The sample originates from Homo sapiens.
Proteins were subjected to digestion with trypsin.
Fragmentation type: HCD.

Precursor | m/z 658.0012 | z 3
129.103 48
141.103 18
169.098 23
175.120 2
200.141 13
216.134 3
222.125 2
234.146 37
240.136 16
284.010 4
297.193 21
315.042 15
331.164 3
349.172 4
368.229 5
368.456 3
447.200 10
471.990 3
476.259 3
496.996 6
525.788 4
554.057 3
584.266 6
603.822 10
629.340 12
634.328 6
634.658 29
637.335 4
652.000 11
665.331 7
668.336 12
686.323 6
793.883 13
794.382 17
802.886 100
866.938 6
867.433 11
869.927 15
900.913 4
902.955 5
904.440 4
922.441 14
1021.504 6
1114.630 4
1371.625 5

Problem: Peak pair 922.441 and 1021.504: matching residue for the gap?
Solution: The residue mass of valine (V) is 99.068, which matches the gap of 99.063.

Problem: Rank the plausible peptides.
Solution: APAKPGDEGKVEQGMKDSK
Est. probability: 0.99

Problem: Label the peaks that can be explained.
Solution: {"234.146": "y2", "349.172": "y3", "665.331": "y6", "922.441": "y8", "1021.504": "y9", "603.822": "y11²⁺", "668.336": "y12²⁺", "802.886": "y15²⁺", "866.938": "y16²⁺", "169.098": "b2", "240.136": "b3", "368.229": "b4", "637.335": "b7", "476.259": "b10²⁺", "525.788": "b11²⁺", "869.927": "b17²⁺", "129.103": "y1-H2O", "216.134": "y2-H2O", "331.164": "y3-H2O", "793.883": "y15-H2O²⁺", "794.382": "y15-NH3²⁺", "222.125": "b3-H2O", "904.440": "b18-H2O²⁺", "141.103": "a2", "652.000": "precursor-H2O³⁺", "200.141": "internal AK", "297.193": "internal PAK", "584.266": "internal PGDEGK", "867.433": "y16²⁺ 13C"}

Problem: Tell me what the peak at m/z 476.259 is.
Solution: m/z 476.259 = b10²⁺; the first 10 residues (APAKPGDEGK), charge 2+.